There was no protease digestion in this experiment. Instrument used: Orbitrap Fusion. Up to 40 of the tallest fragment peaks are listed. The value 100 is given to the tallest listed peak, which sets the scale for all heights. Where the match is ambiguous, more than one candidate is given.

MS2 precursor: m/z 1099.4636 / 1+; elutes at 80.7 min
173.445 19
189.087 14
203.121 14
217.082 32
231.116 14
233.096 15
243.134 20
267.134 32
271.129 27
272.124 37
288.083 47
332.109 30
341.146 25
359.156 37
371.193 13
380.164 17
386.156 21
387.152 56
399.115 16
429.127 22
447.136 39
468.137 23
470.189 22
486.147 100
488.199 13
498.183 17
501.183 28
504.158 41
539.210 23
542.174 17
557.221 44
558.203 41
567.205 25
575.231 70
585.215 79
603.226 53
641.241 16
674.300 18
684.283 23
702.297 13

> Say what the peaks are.
mz,ion
267.134,y2 +TF
217.082,b2 +SE
332.109,b3 +D
447.136,b4 +D
504.158,b5 +G
603.226,b6 +V
702.297,b7 +V
380.164,y3-18
486.147,b5-18
585.215,b6-18
684.283,b7-18
189.087,a2
575.231,a6
674.300,a7
272.124,internal-DGV
288.083,internal-DDG
371.193,internal-DGVV
387.152,internal-DDGV

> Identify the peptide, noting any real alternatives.
SEDDGVVMTF
How sure: 0.99

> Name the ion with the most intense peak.
Ion: b5-18. m/z: 486.147. Corresponds to the first 5 residues (SEDDG), charge 1+ after loss of water.

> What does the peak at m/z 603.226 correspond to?
The peak at m/z 603.226 comes from b6, that is, the first 6 residues (SEDDGV), charge 1+.

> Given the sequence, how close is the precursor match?
Theoretical m/z 1099.4612; mass error +2.2 ppm.